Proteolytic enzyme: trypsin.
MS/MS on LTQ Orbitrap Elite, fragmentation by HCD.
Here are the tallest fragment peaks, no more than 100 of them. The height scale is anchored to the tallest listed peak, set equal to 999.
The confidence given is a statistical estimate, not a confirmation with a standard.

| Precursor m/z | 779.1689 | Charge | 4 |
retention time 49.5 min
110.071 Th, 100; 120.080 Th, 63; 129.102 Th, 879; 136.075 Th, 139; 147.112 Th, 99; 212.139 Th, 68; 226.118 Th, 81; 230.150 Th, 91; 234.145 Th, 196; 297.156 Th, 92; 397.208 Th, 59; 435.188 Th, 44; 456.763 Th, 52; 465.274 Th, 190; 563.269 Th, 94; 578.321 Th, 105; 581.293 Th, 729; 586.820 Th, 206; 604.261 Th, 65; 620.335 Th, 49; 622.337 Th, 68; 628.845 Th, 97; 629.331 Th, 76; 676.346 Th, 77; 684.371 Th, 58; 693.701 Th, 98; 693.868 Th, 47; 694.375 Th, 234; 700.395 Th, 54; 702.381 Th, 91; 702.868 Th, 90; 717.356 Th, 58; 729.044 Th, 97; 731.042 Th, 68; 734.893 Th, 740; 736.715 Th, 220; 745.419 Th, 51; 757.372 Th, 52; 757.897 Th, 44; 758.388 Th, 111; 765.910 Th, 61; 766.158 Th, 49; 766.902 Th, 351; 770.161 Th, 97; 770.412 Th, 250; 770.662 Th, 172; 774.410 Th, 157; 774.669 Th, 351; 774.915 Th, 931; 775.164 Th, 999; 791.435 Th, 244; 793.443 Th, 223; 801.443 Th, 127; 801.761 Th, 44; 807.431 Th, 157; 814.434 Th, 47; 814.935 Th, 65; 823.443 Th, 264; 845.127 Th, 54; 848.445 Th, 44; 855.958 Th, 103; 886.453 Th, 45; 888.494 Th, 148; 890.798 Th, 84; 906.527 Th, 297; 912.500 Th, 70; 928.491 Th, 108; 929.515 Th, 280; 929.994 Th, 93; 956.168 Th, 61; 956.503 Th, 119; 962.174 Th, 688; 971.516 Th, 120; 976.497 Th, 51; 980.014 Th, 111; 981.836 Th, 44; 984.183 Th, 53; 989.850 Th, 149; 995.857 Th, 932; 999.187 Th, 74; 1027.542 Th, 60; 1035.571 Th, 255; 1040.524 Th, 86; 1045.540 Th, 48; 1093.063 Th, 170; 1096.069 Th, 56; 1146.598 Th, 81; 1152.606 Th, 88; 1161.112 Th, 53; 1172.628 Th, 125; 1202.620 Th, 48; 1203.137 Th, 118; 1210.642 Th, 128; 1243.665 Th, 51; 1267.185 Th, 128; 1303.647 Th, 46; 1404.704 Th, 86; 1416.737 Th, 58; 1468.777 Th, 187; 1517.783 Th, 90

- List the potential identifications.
  KTTITRVEPETFEIPQAHEIVIPSYSK (almost certain, 99%)

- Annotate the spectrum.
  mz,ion
147.112,y1
234.145,y2
397.208,y3
581.293,y5
694.375,y6
793.443,y7
906.527,y8
1035.571,y9
1172.628,y10
586.820,y10^2
1243.665,y11
622.337,y11^2
1468.777,y13
734.893,y13^2
791.435,y14^2
855.958,y15^2
980.014,y17^2
1093.063,y19^2
729.044,y19^3
890.798,y23^3
928.491,y24^3
962.174,y25^3
995.857,y26^3
230.150,b2
465.274,b8^2
578.321,b10^2
628.845,b11^2
702.381,b12^2
766.902,b13^2
823.443,b14^2
971.516,b17^2
693.701,b18^3
736.715,b19^3
1161.112,b20^2
774.410,b20^3
1210.642,b21^2
807.431,b21^3
1267.185,b22^2
845.127,b22^3
989.850,b26^3
129.102,y1-H2O
212.139,b2-H2O
456.763,b8-NH3^2
620.335,b11-NH3^2
693.868,b12-NH3^2
757.897,b13-H2O^2
758.388,b13-NH3^2
814.434,b14-H2O^2
814.935,b14-NH3^2
1152.606,b20-NH3^2
774.669,prec-H2O^4
774.915,prec-NH3^4
226.118,int PQ
297.156,int PQA
435.188,int PSYS
604.261,int PETFE
676.346,int PQAHEI
110.071,H immonium
120.080,F immonium
136.075,Y immonium
775.164,prec-NH3^4 iso1

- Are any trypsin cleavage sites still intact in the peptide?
  Missed cleavage count: 2; located after K1 and R6.